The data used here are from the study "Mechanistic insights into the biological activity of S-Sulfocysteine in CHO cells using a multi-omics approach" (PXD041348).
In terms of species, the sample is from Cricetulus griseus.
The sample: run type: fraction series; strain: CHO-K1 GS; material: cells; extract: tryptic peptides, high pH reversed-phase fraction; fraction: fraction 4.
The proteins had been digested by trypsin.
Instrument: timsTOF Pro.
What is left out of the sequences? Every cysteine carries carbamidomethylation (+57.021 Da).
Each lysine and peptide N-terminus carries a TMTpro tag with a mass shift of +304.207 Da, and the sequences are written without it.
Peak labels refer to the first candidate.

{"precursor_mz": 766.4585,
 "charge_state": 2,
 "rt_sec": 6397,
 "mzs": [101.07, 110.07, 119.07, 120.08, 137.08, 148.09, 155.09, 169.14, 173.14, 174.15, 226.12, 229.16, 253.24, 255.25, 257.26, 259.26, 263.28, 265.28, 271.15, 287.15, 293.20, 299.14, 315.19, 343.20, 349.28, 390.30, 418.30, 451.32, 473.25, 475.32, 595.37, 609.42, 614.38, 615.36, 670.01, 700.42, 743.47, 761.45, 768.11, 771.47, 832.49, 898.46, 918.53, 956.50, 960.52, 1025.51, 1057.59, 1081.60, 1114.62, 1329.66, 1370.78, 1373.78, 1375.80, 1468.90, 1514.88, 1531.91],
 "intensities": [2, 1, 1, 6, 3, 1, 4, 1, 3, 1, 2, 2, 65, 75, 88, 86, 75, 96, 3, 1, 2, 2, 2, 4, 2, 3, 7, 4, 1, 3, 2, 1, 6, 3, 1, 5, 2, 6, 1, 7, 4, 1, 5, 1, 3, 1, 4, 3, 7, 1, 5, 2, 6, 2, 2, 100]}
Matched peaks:
ion	m/z
parent	1531.91
y7	1114.62
b1	418.30
b5	771.47
y2	614.38
F immonium	120.08
y3	761.45
b6	918.53
b4	700.42
y4	832.49
y6	1057.59
y1	451.32
b7	1081.60
a1	390.30
b2	475.32
Q immonium	101.07
a5	743.47
Proposed peptide: LGPQAFYK (confidence 0.90)
Modifications: only the fixed ones
Theoretical neutral mass: 1530.9055 Da
Intensity explained: 24%
Bonds covered: 6 of 7
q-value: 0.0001
Residues whose order the peaks leave open: P3-Q4